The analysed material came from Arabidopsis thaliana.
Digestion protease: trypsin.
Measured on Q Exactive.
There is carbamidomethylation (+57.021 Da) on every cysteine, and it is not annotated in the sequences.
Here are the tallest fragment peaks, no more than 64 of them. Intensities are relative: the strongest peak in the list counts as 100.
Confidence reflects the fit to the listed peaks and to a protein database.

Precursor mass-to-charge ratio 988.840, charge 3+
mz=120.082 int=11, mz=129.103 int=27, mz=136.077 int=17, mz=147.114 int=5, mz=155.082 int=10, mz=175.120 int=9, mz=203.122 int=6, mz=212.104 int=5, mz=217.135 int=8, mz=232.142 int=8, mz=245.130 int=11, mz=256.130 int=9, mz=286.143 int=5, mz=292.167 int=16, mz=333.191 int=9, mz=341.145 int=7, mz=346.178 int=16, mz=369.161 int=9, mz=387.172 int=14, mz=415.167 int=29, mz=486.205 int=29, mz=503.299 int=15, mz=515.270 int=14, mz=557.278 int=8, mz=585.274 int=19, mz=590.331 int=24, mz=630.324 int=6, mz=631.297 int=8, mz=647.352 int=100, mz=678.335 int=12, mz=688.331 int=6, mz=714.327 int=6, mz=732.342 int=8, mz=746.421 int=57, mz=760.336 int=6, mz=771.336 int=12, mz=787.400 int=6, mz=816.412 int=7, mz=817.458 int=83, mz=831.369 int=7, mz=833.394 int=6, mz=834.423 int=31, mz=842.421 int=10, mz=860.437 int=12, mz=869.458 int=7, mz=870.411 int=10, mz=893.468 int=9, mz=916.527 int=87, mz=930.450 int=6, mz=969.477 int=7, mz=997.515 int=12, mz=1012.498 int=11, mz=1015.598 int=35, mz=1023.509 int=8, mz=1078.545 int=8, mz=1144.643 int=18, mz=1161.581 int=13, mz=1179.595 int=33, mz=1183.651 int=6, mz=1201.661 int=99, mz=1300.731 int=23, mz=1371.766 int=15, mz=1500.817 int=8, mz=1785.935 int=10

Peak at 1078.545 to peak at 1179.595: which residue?
The gap amounts to 101.050; the matching residue is threonine (T) at residue mass 101.048.

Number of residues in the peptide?
30 residues in total.

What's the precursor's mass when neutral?
From (m/z − 1.00728) × 3 we get 2963.498 Da.

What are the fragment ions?
120.08 [F immonium] | 129.10 [a2] | 136.08 [Y immonium] | 155.08 [internal PG] | 175.12 [y1] | 217.14 [internal PF-CO] | 232.14 [y2] | 245.13 [internal PF] | 256.13 [internal PAS] | 286.14 [internal VGE] | 292.17 [a3] | 333.19 [y3] | 346.18 [internal PFT] | 387.17 [internal PASM] | 415.17 [internal PGME] | 486.21 [internal PGMEA] | 503.30 [y5] | 585.27 [internal PGMEAV] | 590.33 [y6] | 630.32 [y7-NH3] | 631.30 [internal PASMPF] | 647.35 [y7] | 746.42 [y8] | 816.41 [b8-H2O] | 817.46 [y9] | 834.42 [b8] | 893.47 [y19++] | 916.53 [y10] | 1015.60 [y11] | 1078.55 [b10] | 1144.64 [y12] | 1161.58 [b11-H2O] | 1179.60 [b11] | 1183.65 [y13-H2O] | 1201.66 [y13] | 1300.73 [y14] | 1371.77 [y15] | 1500.82 [y16] | 1785.94 [y19]

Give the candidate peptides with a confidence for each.
  GVYKPASMPFTPGMEAVGEVVAVGSGLTGR	confident

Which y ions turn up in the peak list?
y1, y2, y3, y5, y6, y7, y8, y9, y10, y11, y12, y13, y14, y15, y16 and y19.